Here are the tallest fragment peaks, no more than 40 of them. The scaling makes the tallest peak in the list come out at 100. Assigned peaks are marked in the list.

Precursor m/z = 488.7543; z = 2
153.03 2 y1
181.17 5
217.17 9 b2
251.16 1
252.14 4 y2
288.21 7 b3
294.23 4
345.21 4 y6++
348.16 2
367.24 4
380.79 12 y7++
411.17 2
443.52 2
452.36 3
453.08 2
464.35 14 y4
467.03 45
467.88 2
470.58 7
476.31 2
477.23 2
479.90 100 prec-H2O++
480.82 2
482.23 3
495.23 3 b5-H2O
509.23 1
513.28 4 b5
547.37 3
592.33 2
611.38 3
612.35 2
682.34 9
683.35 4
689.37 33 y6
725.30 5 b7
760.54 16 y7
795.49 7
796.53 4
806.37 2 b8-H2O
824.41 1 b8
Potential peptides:
* TDAPQPDVK[+6.0201] [99%]
Modifications: a heavy SILAC label on K9
Monoisotopic mass: 975.4969 Da
Error: -2.9 ppm
Matched intensity: 64%
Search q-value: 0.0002
Source protein: Calnexin (Canx, P35564)
Location: 518-526

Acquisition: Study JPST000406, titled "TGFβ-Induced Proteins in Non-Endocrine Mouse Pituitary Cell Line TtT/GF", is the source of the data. The biological source of the sample is Mus musculus. Recorded for this sample: strain: TtT/GF; material: cultured cells; silac mix: vehicle (light) and TGFβ (heavy); fraction: fraction 2. Proteolysis: trypsin. The spectra were recorded on LTQ Orbitrap. The fragment scans are low resolution (about ±0.5 m/z).